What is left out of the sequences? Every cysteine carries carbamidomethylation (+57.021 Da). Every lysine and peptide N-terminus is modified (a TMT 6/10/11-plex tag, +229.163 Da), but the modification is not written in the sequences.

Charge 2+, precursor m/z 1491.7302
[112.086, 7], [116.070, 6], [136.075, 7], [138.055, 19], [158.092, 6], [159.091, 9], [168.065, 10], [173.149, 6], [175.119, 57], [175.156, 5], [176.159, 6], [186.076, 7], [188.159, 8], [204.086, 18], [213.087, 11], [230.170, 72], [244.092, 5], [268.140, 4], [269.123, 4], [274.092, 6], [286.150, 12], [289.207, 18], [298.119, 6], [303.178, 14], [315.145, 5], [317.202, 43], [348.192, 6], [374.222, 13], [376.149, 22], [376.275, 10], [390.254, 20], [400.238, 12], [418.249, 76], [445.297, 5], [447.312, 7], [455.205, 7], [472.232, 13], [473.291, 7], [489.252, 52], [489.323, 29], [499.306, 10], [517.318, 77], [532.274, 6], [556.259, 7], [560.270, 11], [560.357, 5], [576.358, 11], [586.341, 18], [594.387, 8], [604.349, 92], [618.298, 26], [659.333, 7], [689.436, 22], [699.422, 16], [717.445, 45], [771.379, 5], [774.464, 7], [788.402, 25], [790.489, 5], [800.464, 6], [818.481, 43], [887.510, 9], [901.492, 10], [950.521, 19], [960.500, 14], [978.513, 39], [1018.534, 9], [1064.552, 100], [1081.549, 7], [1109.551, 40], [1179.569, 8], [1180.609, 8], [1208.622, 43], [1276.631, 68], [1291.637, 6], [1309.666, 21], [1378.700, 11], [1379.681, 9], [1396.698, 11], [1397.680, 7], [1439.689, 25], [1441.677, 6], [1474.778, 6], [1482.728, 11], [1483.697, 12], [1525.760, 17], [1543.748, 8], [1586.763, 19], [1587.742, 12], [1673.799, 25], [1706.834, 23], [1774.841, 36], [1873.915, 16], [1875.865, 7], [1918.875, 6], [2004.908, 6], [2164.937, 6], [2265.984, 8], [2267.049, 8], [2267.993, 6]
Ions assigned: y1 = 175.119, y2 = 303.178, y3 = 489.252, y4 = 618.298, y6 = 788.402, y7 = 901.492, y8 = 1064.552, y9 = 1179.569, y10 = 1276.631, y11 = 1439.689, y12 = 1586.763, y13 = 1673.799, y14 = 1774.841, y15 = 1873.915, b1 = 317.202, b2 = 418.249, b3 = 517.318, b4 = 604.349, b6 = 818.481, b7 = 978.513, b8 = 1109.551, b9 = 1208.622, b10 = 1309.666, b11 = 1396.698, b13 = 1706.834, y1-NH3 = 158.092, y2-NH3 = 286.150, y3-NH3 = 472.232, y6-NH3 = 771.379, b2-H2O = 400.238, b3-H2O = 499.306, b4-H2O = 586.341, b5-H2O = 699.422, b6-H2O = 800.464, b7-H2O = 960.500, b11-H2O = 1378.700, b12-H2O = 1525.760, a1 = 289.207, a2 = 390.254, a3 = 489.323, a4 = 576.358, a6 = 790.489, a7 = 950.521, prec-H2O++ = 1482.728, int. PD = 213.087, int. WQ = 315.145, int. YIA = 348.192, int. YPD = 376.149, int. PDYIA = 560.270, R-NH3 immonium = 112.086, Y immonium = 136.075, W immonium = 159.091, cleaved tag = 230.170
Peptide candidates:
1) STVSLTCMVTSFYPDYIAVEWQR 99%
Molecular formula: C132[13C]4H205N30[15N]O40S2 | Calculated mass: 2981.4506 Da | Cleavages seen: 20 of 22 | Organism: Bos taurus | Observed mass: 2981.446 Da | Stretches of unproven order: L5-T6, A18-V19

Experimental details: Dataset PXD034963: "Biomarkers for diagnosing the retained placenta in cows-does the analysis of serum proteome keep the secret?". organism=Bos taurus. Sample conditions: material: serum; time: 12-24 h after calving; mixed groups: retained placenta and physiologic puerperium samples plus pooled internal standard. Proteins were subjected to digestion with trypsin. Measurements were performed with Q Exactive as the instrument.